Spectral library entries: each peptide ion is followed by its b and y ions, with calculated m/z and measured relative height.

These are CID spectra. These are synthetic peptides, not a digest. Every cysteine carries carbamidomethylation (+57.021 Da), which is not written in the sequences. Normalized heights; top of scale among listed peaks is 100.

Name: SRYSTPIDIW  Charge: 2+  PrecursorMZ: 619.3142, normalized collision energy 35
- 205.097   24% (y1)
- 244.140   1% (b2)
- 298.145   1% (b5(2+))
- 318.181   10% (y2)
- 346.672   1% (b6(2+))
- 403.214   1% (b7(2+))
- 407.204   1% (b3)
- 433.208   5% (y3)
- 460.727   18% (b8(2+))
- 494.236   8% (b4)
- 517.269   85% (b9(2+))
- 546.292   1% (y4)
- 595.283   40% (b5)
- 643.345   35% (y5)
- 692.336   1% (b6)
- 744.393   3% (y6)
- 805.420   18% (b7)
- 831.425   1% (y7)
- 920.447   26% (b8)
- 994.488   3% (y8)
- 1033.531   100% (b9)

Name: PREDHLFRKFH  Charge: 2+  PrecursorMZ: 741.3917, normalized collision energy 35
- 254.161   6% (b2)
- 303.145   2% (y2)
- 318.148   1% (b5(2+))
- 374.690   1% (b6(2+))
- 383.204   5% (b3)
- 431.240   3% (y3)
- 448.225   1% (b7(2+))
- 492.780   1% (y7(2+))
- 498.231   94% (b4)
- 526.275   5% (b8(2+))
- 550.293   1% (y8(2+))
- 587.341   2% (y4)
- 590.323   31% (b9(2+))
- 614.815   1% (y9(2+))
- 635.290   3% (b5)
- 663.857   37% (b10(2+))
- 692.865   2% (y10(2+))
- 734.410   2% (y5)
- 748.374   1% (b6)
- 847.494   24% (y6)
- 895.442   3% (b7)
- 984.553   100% (y7)
- 1051.543   3% (b8)
- 1099.580   6% (y8)
- 1179.638   1% (b9)
- 1228.622   5% (y9)
- 1326.707   1% (b10)

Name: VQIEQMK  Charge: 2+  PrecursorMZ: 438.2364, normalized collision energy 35
- 147.113   2% (y1)
- 228.134   32% (b2)
- 268.131   1% (y4(2+))
- 278.153   2% (y2)
- 324.673   3% (y5(2+))
- 341.218   5% (b3)
- 388.702   6% (y6(2+))
- 406.212   4% (y3)
- 470.261   1% (b4)
- 535.254   15% (y4)
- 598.320   1% (b5)
- 648.339   100% (y5)
- 729.360   4% (b6)
- 776.397   4% (y6)